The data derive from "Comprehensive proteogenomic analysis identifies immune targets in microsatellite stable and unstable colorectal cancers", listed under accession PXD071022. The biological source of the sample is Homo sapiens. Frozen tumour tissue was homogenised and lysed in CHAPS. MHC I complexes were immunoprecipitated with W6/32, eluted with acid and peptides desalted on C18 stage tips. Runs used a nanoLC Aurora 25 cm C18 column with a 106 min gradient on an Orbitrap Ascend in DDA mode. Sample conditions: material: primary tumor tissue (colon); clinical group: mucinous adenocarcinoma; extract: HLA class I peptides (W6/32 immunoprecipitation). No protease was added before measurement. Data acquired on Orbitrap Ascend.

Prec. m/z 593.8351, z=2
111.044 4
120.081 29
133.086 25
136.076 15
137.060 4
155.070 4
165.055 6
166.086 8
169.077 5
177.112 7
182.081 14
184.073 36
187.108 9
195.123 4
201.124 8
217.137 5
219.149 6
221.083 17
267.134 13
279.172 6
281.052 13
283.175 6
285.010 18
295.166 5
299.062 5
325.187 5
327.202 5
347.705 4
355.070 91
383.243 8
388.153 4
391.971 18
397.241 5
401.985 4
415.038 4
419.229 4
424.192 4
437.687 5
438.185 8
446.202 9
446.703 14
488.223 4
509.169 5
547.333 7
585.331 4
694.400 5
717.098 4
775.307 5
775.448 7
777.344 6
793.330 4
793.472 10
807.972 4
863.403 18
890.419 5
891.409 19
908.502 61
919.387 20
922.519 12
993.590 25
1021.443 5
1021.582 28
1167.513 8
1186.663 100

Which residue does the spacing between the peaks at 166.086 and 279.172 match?
Measured gap 113.086 versus residue mass 113.084: a match to leucine or isoleucine (L/I).

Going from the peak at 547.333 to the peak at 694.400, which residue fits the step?
Observed difference: 147.067. Matching residue: phenylalanine (F). Residue mass: 147.068.

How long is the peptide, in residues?
Number of residues: 9.

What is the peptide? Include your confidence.
RYKVFVDLF
How sure: confident

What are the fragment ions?
1186.663 -> precursor, 908.502 -> b(7), 120.081 -> imm. F, 1021.582 -> b(8), 993.590 -> a(8), 136.076 -> imm. Y, 793.472 -> b(6), 166.086 -> y(1), 775.448 -> b(6)-H2O, 547.333 -> b(4), 279.172 -> y(2), 397.241 -> b(6)++, 694.400 -> b(5), 585.331 -> precursor-NH3++, 347.705 -> b(5)++

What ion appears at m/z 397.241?
The peak at m/z 397.241 is b(6)++: the first 6 residues (RYKVFV), charge 2+.

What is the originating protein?
Tryptophan 2,3-dioxygenase (TDO2, P48775), residues 358 to 366.

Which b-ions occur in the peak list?
b4, b5, b6, b7 and b8.

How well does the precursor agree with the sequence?
The theoretical m/z is 593.8346, which gives an error of +0.9 ppm.